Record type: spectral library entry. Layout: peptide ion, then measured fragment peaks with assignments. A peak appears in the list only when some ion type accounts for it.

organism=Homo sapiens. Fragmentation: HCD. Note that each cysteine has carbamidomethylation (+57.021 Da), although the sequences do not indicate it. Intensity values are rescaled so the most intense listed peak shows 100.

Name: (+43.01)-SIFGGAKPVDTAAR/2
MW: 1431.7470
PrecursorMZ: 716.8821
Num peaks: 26
120.08 12 imm F
175.12 18 y_1
200.14 7 internal-AK
226.12 55 b_2-H2O
244.13 17 b_2
262.12 11 internal-FGG
333.16 9 internal-FGGA
365.20 4 y_7++
391.20 14 b_3
418.24 44 y_4
429.25 9 y_8++
448.22 8 b_4
505.24 10 b_5
521.79 11 y_11++
533.27 8 y_5
595.32 30 y_12++
651.86 5 y_13++
708.37 8 prec-NH3++
712.36 5 y_7-NH3
729.39 100 y_7
857.48 22 y_8
928.52 11 y_9
985.54 18 y_10
1025.54 5 y_11-NH3
1042.56 61 y_11
1189.63 38 y_12
Match probability: 99%

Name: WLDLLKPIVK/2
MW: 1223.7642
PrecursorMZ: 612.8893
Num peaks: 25
86.10 44 imm L/I
129.10 36 y_1-H2O
130.09 21 y_1-NH3
147.11 31 y_1
159.09 68 imm W
201.12 12 internal-LD-CO
211.14 8 internal-PI
229.12 11 internal-LD
246.18 20 y_2
272.18 100 a_2
300.17 20 b_2
310.21 11 internal-PIV
342.20 12 internal-LDL
415.20 28 b_3
438.31 8 y_4-H2O
456.32 72 y_4
463.31 15 y_8++
519.85 14 y_9++
528.28 9 b_4
584.41 22 y_5
604.38 24 prec-NH3++
697.50 24 y_6
810.58 15 y_7
925.61 75 y_8
1038.68 18 y_9
Match probability: 99%

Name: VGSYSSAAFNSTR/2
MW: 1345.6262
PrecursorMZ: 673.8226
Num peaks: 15
129.10 7 a_2
136.08 31 imm Y
157.10 9 b_2
175.12 8 y_1
223.11 12 internal-SY-CO
226.12 9 b_3-H2O
244.13 12 b_3
251.10 7 internal-SY
363.20 7 y_3
624.31 33 y_5
695.35 46 y_6
766.39 41 y_7
853.42 58 y_8
940.45 100 y_9
1103.51 11 y_10
Match probability: 99%